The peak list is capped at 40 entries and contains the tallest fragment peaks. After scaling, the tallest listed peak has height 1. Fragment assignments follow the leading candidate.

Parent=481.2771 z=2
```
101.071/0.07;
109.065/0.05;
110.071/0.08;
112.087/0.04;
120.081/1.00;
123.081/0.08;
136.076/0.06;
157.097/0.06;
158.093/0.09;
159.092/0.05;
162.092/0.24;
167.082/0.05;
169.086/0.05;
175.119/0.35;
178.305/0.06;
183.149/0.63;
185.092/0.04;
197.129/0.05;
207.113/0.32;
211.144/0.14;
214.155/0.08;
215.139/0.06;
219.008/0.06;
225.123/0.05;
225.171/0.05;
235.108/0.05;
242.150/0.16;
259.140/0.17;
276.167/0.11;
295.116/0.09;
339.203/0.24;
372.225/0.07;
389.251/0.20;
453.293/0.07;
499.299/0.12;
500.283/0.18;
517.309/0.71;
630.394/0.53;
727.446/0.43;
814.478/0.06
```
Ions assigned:
- 175.119: y1
- 276.167: y2
- 389.251: y3
- 517.309: y4
- 630.394: y5
- 727.446: y6
- 814.478: y7
- 235.108: b2
- 158.093: y1-NH3
- 259.140: y2-NH3
- 372.225: y3-NH3
- 499.299: y4-H2O
- 500.283: y4-NH3
- 207.113: a2
- 157.097: SP-CO internal
- 167.082: SP-H2O internal
- 183.149: PI-CO internal
- 185.092: SP internal
- 197.129: LT-H2O internal
- 211.144: PI internal
- 214.155: IQ-CO internal
- 215.139: LT internal
- 242.150: IQ internal
- 339.203: PIQ internal
- 101.071: imm(Q)
- 112.087: imm(R-NH3)
- 120.081: imm(F)
Candidate peptides:
  FSPIQLTR	secure
Molecular formula: C44H72N12O12 | Calculated mass: 960.5393 Da | Precursor mass error: +0.4 ppm | Intensity explained: 86% | Taxon: Scylla paramamosain | Precursor neutral mass: 960.540 Da | Order taken from the database: none

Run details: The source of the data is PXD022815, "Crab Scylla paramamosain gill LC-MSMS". The specimen is from Scylla paramamosain. Peptides were generated by digestion with trypsin. Note that the data were acquired on Orbitrap Fusion Lumos with HCD fragmentation.